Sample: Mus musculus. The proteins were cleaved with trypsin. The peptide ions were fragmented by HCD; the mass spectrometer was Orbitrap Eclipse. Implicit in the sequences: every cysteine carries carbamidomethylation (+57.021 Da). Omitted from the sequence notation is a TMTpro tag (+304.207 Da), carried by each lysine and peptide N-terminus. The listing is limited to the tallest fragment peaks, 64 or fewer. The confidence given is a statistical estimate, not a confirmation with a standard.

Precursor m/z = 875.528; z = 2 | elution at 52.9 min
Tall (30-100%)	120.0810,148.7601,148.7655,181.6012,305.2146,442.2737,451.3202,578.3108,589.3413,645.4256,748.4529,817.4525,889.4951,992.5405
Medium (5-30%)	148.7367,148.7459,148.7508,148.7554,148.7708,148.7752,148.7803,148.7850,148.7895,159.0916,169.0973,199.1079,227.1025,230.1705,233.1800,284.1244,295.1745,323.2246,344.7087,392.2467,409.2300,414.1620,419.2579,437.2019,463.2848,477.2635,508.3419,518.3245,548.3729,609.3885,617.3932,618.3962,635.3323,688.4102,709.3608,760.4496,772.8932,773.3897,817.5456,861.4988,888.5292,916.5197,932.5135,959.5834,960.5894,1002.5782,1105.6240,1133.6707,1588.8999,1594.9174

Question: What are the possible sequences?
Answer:
1. SAN[+0.9840]GLLMLPPK (99%)

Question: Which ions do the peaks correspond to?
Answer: y3 (645.43) | y1 (451.32) | cleaved tag (305.21) | b7 (992.54) | b3 (578.31) | b6 (861.50) | b8 (1105.62) | y2 (548.37) | b2 (463.28) | b4 (635.33) | b1 (392.25)

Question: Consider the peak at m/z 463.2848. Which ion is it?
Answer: m/z: 463.2848 | Ion: b2 | Description: the first 2 residues (SA), charge 1+

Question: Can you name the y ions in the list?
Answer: y1, y2 and y3.

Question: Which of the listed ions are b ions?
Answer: b1, b2, b3, b4, b6, b7 and b8.

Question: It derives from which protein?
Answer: Gephyrin (Gphn, Q8BUV3), residues 738 to 748.